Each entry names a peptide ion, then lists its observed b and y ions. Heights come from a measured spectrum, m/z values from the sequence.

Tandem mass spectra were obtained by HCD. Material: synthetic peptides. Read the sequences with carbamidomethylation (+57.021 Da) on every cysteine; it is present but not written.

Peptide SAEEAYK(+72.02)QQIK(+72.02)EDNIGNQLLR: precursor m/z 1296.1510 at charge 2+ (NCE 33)
(1941.04 11) y15
(1740.92 38) y14
(1612.87 34) y13
(1484.81 55) y12
(1371.72 100) y11
(1220.58 9) b10
(1171.61 51) y10
(1107.50 11) b9
(1042.56 33) y9
(927.54 37) y8
(851.38 13) b7
(813.49 11) y7
(700.41 60) y6
(529.35 9) y4
(488.20 22) b5
(417.16 7) b4
(401.29 16) y3
(288.20 8) y2
(175.12 18) y1
(159.08 8) b2

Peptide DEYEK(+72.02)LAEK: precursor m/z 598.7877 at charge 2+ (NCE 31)
(1081.54 2) y8
(1050.46 6) b8
(952.50 84) y7
(921.42 1) b7
(789.44 75) y6
(737.30 1) b5
(660.39 61) y5
(537.18 5) b4
(476.75 31) y7++
(460.28 37) y4
(408.14 16) b3
(395.22 1) y6++
(369.15 1) b5++
(347.19 55) y3
(330.70 2) y5++
(276.16 24) y2
(245.08 100) b2
(147.11 48) y1

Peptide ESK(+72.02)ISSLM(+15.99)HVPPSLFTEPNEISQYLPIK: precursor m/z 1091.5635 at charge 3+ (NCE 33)
(1971.97 2) b17
(1678.87 6) y14
(1594.81 3) b14
(1563.79 3) b27++
(1531.80 16) y13
(1430.75 17) y12
(1372.20 2) y24++
(1301.71 100) y11
(1297.65 5) b11
(1204.66 15) y10
(1200.59 46) b10
(1156.56 4) b20++
(1101.52 20) b9
(1090.61 12) y9
(1037.05 25) y18++
(964.47 4) b8
(961.57 18) y8
(871.45 4) b15++
(848.49 41) y7
(817.43 2) b7
(761.46 7) y6
(741.37 2) b13++
(715.88 2) y12++
(651.36 19) y11++
(649.33 2) b11++
(633.40 12) y5
(617.31 2) b5
(600.80 2) b10++
(530.28 9) b4
(470.33 21) y4
(417.20 61) b3
(357.25 92) y3
(260.20 6) y2
(217.08 2) b2
(147.11 18) y1

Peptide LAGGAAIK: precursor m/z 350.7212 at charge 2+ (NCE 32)
(587.35 94) y7
(554.33 1) b7
(516.31 100) y6
(459.29 6) y5
(441.25 6) b6
(402.27 3) y4
(370.21 10) b5
(331.23 5) y3
(299.17 1) b4
(294.18 2) y7++
(260.20 20) y2
(258.66 1) y6++
(242.15 1) b3
(230.15 1) y5++
(185.13 32) b2
(147.11 20) y1